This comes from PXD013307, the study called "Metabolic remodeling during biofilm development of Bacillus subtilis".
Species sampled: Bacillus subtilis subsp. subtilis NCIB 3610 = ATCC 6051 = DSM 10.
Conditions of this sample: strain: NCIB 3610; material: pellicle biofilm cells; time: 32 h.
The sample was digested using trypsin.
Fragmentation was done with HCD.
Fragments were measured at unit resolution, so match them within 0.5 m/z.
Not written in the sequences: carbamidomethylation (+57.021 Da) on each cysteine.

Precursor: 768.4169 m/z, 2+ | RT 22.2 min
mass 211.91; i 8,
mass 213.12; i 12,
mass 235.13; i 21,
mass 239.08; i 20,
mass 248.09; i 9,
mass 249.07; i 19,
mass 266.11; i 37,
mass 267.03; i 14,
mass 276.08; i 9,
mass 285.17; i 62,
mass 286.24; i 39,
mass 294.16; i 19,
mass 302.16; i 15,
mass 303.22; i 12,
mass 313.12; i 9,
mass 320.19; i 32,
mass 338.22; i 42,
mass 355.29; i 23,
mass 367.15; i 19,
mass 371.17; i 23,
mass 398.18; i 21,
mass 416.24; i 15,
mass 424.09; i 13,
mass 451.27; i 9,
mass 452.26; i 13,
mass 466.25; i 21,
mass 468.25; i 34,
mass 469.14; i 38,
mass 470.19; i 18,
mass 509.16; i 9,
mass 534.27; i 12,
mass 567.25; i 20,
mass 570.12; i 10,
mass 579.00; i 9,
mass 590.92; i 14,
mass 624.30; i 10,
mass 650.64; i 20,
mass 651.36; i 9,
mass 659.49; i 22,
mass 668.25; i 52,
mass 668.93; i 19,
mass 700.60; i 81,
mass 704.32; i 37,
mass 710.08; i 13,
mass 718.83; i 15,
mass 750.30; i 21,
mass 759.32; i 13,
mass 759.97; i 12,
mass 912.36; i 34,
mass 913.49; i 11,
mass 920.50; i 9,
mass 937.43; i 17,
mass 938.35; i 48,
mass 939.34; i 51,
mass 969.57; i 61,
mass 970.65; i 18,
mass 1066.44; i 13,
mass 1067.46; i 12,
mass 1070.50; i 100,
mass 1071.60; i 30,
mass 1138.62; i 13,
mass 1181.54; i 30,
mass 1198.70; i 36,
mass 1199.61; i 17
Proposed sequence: VTHQTGPDGQVIKR
Reliability: 0.99
Calculated mass: 1534.8216 Da; Precursor error: -1.5 ppm; Share of listed intensity explained: 46%; Bonds covered: 8 of 13; Source protein: Succinate--CoA ligase [ADP-forming] subunit beta (sucC, P80886); Position in protein: 82-95; Precursor neutral mass: 1534.819 Da; Termini: one end was not made by the enzyme
Fragment ions:
mass 211.91; i 8; id unknown,
mass 213.12; i 12; id unknown,
mass 235.13; i 21; id unknown,
mass 239.08; i 20; id unknown,
mass 248.09; i 9; id unknown,
mass 249.07; i 19; id unknown,
mass 266.11; i 37; id unknown,
mass 267.03; i 14; id unknown,
mass 276.08; i 9; id unknown,
mass 285.17; i 62; id y2-18,
mass 286.24; i 39; id unknown,
mass 294.16; i 19; id unknown,
mass 302.16; i 15; id unknown,
mass 303.22; i 12; id y2,
mass 313.12; i 9; id unknown,
mass 320.19; i 32; id b3-18,
mass 338.22; i 42; id b3,
mass 355.29; i 23; id unknown,
mass 367.15; i 19; id unknown,
mass 371.17; i 23; id unknown,
mass 398.18; i 21; id unknown,
mass 416.24; i 15; id y3,
mass 424.09; i 13; id unknown,
mass 451.27; i 9; id unknown,
mass 452.26; i 13; id unknown,
mass 466.25; i 21; id b4,
mass 468.25; i 34; id unknown,
mass 469.14; i 38; id unknown,
mass 470.19; i 18; id unknown,
mass 509.16; i 9; id unknown,
mass 534.27; i 12; id unknown,
mass 567.25; i 20; id b5,
mass 570.12; i 10; id unknown,
mass 579.00; i 9; id unknown,
mass 590.92; i 14; id unknown,
mass 624.30; i 10; id b6,
mass 650.64; i 20; id unknown,
mass 651.36; i 9; id unknown,
mass 659.49; i 22; id unknown,
mass 668.25; i 52; id y12^2+,
mass 668.93; i 19; id unknown,
mass 700.60; i 81; id y6,
mass 704.32; i 37; id b7-17,
mass 710.08; i 13; id unknown,
mass 718.83; i 15; id unknown,
mass 750.30; i 21; id unknown,
mass 759.32; i 13; id parent-18^2+,
mass 759.97; i 12; id unknown,
mass 912.36; i 34; id y8,
mass 913.49; i 11; id y8 iso1,
mass 920.50; i 9; id unknown,
mass 937.43; i 17; id unknown,
mass 938.35; i 48; id unknown,
mass 939.34; i 51; id unknown,
mass 969.57; i 61; id y9,
mass 970.65; i 18; id y9 iso1,
mass 1066.44; i 13; id unknown,
mass 1067.46; i 12; id unknown,
mass 1070.50; i 100; id y10,
mass 1071.60; i 30; id y10 iso1,
mass 1138.62; i 13; id unknown,
mass 1181.54; i 30; id unknown,
mass 1198.70; i 36; id y11,
mass 1199.61; i 17; id y11 iso1